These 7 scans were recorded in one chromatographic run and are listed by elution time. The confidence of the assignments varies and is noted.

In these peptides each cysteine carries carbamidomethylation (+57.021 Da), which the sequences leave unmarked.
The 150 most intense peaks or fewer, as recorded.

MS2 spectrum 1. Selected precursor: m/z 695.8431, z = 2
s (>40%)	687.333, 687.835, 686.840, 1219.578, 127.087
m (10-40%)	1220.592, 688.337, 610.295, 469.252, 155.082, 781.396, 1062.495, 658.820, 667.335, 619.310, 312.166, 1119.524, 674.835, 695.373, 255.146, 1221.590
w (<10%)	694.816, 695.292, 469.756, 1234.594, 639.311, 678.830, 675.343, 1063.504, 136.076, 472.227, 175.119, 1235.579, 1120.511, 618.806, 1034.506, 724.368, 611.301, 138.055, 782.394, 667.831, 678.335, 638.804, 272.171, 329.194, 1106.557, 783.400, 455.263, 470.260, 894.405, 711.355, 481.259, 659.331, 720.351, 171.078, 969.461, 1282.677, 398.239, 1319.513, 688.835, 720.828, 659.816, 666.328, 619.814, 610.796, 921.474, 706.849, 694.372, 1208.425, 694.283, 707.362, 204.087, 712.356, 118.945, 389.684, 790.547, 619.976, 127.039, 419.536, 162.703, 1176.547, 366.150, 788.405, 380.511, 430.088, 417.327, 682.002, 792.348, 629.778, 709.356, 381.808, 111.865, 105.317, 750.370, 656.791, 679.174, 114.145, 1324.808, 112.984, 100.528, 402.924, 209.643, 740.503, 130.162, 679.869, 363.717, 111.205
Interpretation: GPP(+15.99)GERGGP(+15.99)GPAGPR [0.70]
Annotated peaks:
mz,ion
127.09,a_2
155.08,b_2
171.08,int. P(+15.99)G
175.12,y_1
255.15,y_2-NH3
272.17,y_2
312.17,y_3-NH3
329.19,y_3
469.25,y_10++
469.76,y_10++ iso1
470.26,y_10++ iso2
610.30,b_6
611.30,b_6 iso1
618.81,y_13++
658.82,y_14-NH3++
667.34,y_14++
667.83,y_14++ iso1
686.84,parent-H2O++
687.33,parent-NH3++
687.84,parent-NH3++ iso1
688.34,parent-NH3++ iso2
688.84,parent-NH3++ iso3
724.37,y_8
781.40,y_9
782.39,y_9 iso1
783.40,y_9 iso2
894.41,b_10
1034.51,a_12
1062.50,b_12
1063.50,b_12 iso1
1119.52,b_13
1219.58,y_13-NH3

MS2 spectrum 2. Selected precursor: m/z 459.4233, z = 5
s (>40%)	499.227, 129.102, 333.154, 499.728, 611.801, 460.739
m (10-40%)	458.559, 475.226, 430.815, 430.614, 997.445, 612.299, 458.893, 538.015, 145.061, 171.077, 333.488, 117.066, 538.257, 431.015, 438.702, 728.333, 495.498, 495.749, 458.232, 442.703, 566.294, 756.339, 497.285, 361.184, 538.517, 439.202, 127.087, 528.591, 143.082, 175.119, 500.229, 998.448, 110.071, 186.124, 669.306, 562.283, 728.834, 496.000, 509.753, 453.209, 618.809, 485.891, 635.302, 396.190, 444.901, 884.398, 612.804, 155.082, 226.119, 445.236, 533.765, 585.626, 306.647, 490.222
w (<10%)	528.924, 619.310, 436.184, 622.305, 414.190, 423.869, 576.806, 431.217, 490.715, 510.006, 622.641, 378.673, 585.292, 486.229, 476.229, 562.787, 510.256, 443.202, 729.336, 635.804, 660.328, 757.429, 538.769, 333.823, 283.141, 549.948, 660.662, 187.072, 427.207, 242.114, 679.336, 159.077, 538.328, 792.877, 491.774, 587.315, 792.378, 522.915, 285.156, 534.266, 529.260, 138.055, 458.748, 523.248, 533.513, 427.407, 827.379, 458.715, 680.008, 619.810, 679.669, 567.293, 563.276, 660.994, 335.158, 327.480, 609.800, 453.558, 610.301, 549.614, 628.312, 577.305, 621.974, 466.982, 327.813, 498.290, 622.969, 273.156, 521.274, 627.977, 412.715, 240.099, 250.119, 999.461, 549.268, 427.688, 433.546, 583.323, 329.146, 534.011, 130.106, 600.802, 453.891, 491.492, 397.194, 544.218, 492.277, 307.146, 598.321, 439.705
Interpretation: GSP(+15.99)GPQGIKGESGKP(+15.99)GASGHNGER [0.70]
Annotated peaks:
mz,ion
110.07,immonium H
117.07,a_2
127.09,int. GP-CO
143.08,int. P(+15.99)G-CO
145.06,b_2
155.08,int. GP
159.08,int. AS
171.08,int. P(+15.99)G
175.12,y_1
186.12,int. KG
187.07,int. GE
226.12,int. PQ
240.10,b_3-H2O
242.11,int. P(+15.99)GA
273.16,int. SGK
283.14,int. GPQ
306.65,y_5++
307.15,y_5++ iso1
329.15,int. P(+15.99)GAS
333.15,y_10+++
333.49,y_10+++ iso1
333.82,y_10+++ iso2
335.16,y_6++
361.18,y_3
378.67,y_7++
396.19,int. P(+15.99)GPQ
397.19,int. P(+15.99)GPQ iso1
414.19,y_8++
423.87,y_13+++
430.61,y_22^5
430.82,y_22^5 iso1
431.02,y_22^5 iso2
431.22,y_22^5 iso3
442.70,y_9++
443.20,y_9++ iso1
453.21,int. P(+15.99)GPQG
475.23,y_4
476.23,y_4 iso1
485.89,y_15+++
486.23,y_15+++ iso1
490.22,y_10-H2O++
490.72,y_10-NH3++
499.23,y_10++
499.73,y_10++ iso1
500.23,y_10++ iso2
528.59,y_16+++
528.92,y_16+++ iso1
529.26,y_16+++ iso2
563.28,y_11++
566.29,int. P(+15.99)GPQGI
567.29,int. P(+15.99)GPQGI iso1
585.29,y_18+++
585.63,y_18+++ iso1
627.98,y_19+++
628.31,y_19+++ iso1
635.30,y_13++
635.80,y_13++ iso1
660.33,y_20+++
660.66,y_20+++ iso1
660.99,y_20+++ iso2
669.31,y_6
679.34,y_21+++
679.67,y_21+++ iso1
680.01,y_21+++ iso2
728.33,y_15++
728.83,y_15++ iso1
729.34,y_15++ iso2
756.34,y_7
792.38,y_16++
792.88,y_16++ iso1
827.38,y_8
884.40,y_9
997.45,y_10
998.45,y_10 iso1

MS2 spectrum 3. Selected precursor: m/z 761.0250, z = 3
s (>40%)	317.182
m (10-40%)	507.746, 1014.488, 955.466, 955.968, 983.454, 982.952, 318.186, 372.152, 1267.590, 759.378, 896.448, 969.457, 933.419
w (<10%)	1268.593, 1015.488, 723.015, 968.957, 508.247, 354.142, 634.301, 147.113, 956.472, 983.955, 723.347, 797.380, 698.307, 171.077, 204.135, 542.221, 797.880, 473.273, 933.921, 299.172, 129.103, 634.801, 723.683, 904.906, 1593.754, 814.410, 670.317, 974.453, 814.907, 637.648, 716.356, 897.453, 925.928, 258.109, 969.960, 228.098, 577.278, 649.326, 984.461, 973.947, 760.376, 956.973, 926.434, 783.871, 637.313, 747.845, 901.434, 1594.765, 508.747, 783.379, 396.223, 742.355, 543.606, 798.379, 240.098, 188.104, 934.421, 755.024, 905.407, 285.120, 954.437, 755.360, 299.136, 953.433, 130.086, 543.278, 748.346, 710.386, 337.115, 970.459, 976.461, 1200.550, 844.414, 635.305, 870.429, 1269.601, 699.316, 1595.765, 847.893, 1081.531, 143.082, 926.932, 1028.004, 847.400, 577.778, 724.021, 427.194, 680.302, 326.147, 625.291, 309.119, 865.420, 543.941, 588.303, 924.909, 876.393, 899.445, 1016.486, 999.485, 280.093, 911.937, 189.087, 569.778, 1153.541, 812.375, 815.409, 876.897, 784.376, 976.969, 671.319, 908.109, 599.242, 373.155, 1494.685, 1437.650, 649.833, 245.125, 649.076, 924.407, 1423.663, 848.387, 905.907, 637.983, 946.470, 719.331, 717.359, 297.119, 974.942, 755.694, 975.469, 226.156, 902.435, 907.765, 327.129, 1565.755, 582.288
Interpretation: GGP(+15.99)GSP(+15.99)GPKGEKGEP(+15.99)GGAGADGVP(+15.99)GK [0.70]
Annotated peaks:
mz,ion
129.10,y_1-H2O
130.09,y_1-NH3
143.08,int. GP(+15.99)-CO
147.11,y_1
171.08,int. GP(+15.99)
204.14,y_2
226.16,int. PK
228.10,b_3
240.10,int. P(+15.99)GS-H2O
258.11,int. P(+15.99)GS
285.12,b_4
299.14,int. P(+15.99)GGA
299.17,y_3-H2O
317.18,y_3
318.19,y_3 iso1
354.14,b_5-H2O
372.15,b_5
373.16,b_5 iso1
396.22,int. P(+15.99)GPK
427.19,int. P(+15.99)GGAGA
473.27,y_5
507.75,y_12++
508.25,y_12++ iso1
508.75,y_12++ iso2
542.22,b_7
569.78,b_13++
582.29,int. P(+15.99)GPKGE
588.30,y_6
625.29,b_14-H2O++
634.30,b_14++
634.80,b_14++ iso1
635.31,b_14++ iso2
716.36,y_8
717.36,y_8 iso1
719.33,b_16++
723.02,y_24+++
723.35,y_24+++ iso1
723.68,y_24+++ iso2
724.02,y_24+++ iso3
747.85,b_17++
748.35,b_17++ iso1
755.02,parent-H2O+++
755.36,parent-H2O+++ iso1
755.69,parent-H2O+++ iso2
844.41,y_10
847.40,b_20++
847.89,b_20++ iso1
870.43,y_19++
901.43,y_11
902.44,y_11 iso1
904.91,b_21++
905.41,b_21++ iso1
905.91,b_21++ iso2
924.41,b_22-H2O++
924.91,b_22-H2O++ iso1
933.42,b_22++
933.92,b_22++ iso1
934.42,b_22++ iso2
946.47,y_21-H2O++
953.43,b_11
954.44,b_11 iso1
955.47,y_21++
955.97,y_21++ iso1
956.47,y_21++ iso2
956.97,y_21++ iso3
973.95,b_23-H2O++
974.45,b_23-H2O++ iso1
982.95,b_23++
983.45,b_23++ iso1
983.96,b_23++ iso2
984.46,b_23++ iso3
1014.49,y_12
1015.49,y_12 iso1
1016.49,y_12 iso2
1081.53,b_12
1200.55,y_14
1267.59,b_14
1268.59,b_14 iso1
1269.60,b_14 iso2
1437.65,b_16
1494.69,b_17

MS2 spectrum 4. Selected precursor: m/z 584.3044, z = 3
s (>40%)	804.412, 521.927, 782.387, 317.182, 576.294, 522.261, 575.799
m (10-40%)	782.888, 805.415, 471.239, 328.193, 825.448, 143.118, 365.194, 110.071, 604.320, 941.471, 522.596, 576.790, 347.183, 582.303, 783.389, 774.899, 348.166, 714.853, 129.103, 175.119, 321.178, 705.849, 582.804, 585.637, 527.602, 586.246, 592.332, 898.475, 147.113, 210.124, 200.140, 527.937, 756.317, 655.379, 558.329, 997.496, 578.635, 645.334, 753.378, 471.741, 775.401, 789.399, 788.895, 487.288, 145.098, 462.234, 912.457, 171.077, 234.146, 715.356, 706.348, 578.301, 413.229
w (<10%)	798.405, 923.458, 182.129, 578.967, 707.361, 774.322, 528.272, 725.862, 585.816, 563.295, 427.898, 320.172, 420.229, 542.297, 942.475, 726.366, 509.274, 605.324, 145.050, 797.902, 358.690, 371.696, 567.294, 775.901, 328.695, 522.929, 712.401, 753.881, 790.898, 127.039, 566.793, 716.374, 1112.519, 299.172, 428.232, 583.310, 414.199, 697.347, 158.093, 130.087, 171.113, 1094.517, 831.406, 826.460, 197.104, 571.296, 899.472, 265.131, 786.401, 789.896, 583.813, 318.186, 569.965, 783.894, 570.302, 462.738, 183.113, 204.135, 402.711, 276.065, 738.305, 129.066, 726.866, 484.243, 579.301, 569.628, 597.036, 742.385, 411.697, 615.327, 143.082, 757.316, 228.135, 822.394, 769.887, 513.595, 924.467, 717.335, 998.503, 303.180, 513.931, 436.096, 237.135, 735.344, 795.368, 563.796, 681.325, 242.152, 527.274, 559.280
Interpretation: GLP(+15.99)GERGRP(+15.99)GPP(+15.99)GTAGAR [0.35]
Annotated peaks:
mz,ion
143.12,a_2
158.09,y_1-NH3
171.11,b_2
175.12,y_1
303.18,y_3
371.70,y_8++
420.23,b_8++
527.60,y_16+++
527.94,y_16+++ iso1
528.27,y_16+++ iso2
563.30,y_12++
563.80,y_12++ iso1
578.30,parent-H2O+++
578.64,parent-NH3+++
578.97,parent-NH3+++ iso1
579.30,parent-NH3+++ iso2
645.33,y_7
697.35,y_14-NH3++
725.86,y_15-NH3++
726.37,y_15-NH3++ iso1
726.87,y_15-NH3++ iso2
742.39,y_8
753.38,b_16++
753.88,b_16++ iso1
782.39,y_9-NH3
783.39,y_9-NH3 iso1
788.90,b_17++
789.40,b_17++ iso1
789.90,b_17++ iso2
790.90,y_16++
912.46,y_10

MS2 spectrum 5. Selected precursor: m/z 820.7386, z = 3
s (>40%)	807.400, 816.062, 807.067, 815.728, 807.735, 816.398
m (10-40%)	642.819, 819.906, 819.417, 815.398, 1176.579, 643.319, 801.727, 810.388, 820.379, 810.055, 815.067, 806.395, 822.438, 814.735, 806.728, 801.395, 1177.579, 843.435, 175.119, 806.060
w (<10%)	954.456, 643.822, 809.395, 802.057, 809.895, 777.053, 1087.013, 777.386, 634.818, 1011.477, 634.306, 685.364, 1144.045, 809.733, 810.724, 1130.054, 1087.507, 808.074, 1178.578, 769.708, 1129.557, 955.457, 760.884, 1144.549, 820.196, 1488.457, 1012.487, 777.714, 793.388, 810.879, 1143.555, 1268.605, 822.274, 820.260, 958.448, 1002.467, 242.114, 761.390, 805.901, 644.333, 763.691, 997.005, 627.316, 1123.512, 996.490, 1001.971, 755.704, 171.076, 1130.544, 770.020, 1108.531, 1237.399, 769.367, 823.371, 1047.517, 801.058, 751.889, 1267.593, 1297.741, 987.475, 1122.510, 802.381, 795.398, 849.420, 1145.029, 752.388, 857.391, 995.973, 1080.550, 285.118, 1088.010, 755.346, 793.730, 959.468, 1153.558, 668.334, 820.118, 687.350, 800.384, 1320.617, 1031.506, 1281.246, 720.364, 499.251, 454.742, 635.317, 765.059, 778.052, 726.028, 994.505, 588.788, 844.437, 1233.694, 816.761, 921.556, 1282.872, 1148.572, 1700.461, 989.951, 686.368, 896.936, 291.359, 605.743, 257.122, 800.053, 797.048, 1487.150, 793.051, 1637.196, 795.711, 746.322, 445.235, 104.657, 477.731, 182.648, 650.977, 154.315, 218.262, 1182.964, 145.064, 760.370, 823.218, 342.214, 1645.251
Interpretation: GGP(+15.99)GPAGPRGVAGEP(+15.99)GRDGTP(+15.99)GGP(+15.99)GIR [0.35]
Annotated peaks:
mz,ion
175.12,y_1
285.12,b_4
588.79,b_14++
634.31,y_13-NH3++
642.82,y_13++
643.32,y_13++ iso1
643.82,y_13++ iso2
668.33,y_7-NH3
685.36,y_7
686.37,y_7 iso1
751.89,b_17++
752.39,b_17++ iso1
801.73,y_26+++
802.06,y_26+++ iso1
802.38,b_10-H2O
809.40,b_18++
809.90,b_18++ iso1
814.74,parent-H2O+++
815.07,parent-H2O+++ iso1
815.40,parent-H2O+++ iso2
815.73,parent-H2O+++ iso3
843.44,y_9
844.44,y_9 iso1
849.42,y_18++
958.45,y_10
995.97,y_21-NH3++
1001.97,b_23++
1002.47,b_23++ iso1
1031.51,y_22-NH3++
1047.52,b_13
1087.01,b_25++
1087.51,b_25++ iso1
1088.01,b_25++ iso2
1108.53,y_24-NH3++
1143.56,b_26++
1153.56,y_12-H2O
1176.58,b_14
1177.58,b_14 iso1
1178.58,b_14 iso2
1267.59,y_13-NH3
1268.61,y_13-NH3 iso1

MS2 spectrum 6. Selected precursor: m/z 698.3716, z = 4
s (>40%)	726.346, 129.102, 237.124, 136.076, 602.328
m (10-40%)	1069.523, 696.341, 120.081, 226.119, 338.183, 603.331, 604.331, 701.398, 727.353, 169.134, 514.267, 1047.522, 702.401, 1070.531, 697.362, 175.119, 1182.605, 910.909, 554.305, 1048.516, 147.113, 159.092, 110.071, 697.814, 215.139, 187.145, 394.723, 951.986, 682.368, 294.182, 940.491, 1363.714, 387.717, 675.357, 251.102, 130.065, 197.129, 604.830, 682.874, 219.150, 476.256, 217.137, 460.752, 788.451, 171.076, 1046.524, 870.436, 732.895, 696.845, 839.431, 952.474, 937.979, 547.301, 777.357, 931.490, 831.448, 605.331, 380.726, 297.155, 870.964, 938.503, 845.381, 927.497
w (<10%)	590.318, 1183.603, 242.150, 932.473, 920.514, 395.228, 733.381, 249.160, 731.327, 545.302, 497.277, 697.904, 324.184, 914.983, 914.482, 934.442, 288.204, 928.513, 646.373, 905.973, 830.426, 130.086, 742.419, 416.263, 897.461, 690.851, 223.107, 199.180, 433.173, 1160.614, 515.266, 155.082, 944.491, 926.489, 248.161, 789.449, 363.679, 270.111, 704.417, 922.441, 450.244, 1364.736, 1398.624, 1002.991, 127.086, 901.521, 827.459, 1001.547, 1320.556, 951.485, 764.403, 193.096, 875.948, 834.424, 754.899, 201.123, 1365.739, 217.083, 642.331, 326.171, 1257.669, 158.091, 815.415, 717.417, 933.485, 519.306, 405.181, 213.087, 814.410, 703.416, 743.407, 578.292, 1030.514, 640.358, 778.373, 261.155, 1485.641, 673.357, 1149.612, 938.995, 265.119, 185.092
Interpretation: VPQAIHQLYLDSNKIETIPN(+0.98)GYFK at M+1 [0.90]
Modified residues: deamidation on N20
Molecular formula: C129H197N31O38
Annotated peaks:
mz,ion
110.07,immonium H
120.08,immonium F
129.10,y_1-H2O
130.09,y_1-NH3
136.08,immonium Y
147.11,y_1
169.13,a_2
197.13,b_2
270.11,int. PN(+0.98)G
294.18,y_2
297.16,int. PQA
326.17,int. IPN(+0.98)
363.68,y_6++
387.72,b_7++
433.17,int. PN(+0.98)GY
450.24,int. QAIH
514.27,y_4
515.27,y_4 iso1
547.30,int. PQAIH
646.37,b_6
675.36,int. PQAIHQ
726.35,y_6
727.35,y_6 iso1
839.43,y_7
897.46,y_23+++
951.99,y_16++
1069.52,y_9
1070.53,y_9 iso1
1182.61,y_10
1183.60,y_10 iso1

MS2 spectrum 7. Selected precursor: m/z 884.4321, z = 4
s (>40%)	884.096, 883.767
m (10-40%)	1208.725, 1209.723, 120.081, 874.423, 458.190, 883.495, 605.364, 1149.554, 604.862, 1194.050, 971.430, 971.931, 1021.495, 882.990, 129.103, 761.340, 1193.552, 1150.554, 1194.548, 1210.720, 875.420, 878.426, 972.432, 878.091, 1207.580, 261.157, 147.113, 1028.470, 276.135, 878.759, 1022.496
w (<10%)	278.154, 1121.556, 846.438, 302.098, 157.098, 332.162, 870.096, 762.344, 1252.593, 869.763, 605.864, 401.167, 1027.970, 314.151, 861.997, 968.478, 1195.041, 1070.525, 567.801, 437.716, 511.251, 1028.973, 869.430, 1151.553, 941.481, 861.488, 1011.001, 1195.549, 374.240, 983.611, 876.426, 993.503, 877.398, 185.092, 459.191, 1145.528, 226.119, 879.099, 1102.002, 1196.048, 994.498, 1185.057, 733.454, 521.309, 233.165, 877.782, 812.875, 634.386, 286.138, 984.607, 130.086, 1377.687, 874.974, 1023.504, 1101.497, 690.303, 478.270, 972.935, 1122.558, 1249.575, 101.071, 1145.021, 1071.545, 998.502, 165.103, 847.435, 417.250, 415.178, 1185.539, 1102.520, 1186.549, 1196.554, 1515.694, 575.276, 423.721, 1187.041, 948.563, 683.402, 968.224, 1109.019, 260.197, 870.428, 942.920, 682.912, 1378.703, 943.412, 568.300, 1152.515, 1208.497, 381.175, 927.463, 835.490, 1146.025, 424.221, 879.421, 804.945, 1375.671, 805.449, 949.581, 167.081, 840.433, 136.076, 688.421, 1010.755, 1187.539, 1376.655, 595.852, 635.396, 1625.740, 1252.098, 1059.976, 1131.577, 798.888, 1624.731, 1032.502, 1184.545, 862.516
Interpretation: none found

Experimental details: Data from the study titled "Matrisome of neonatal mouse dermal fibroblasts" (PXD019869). The sample under study is from Mus musculus. Sample details: material: extracellular matrix deposited by neonatal dermal fibroblasts; genotype: Spag17 heterozygous; extract: decellularized matrix, urea solubilized, deglycosylated, Lys-C/trypsin digest. The peptides come from proteins digested with trypsin. Instrument of acquisition: LTQ Orbitrap Velos.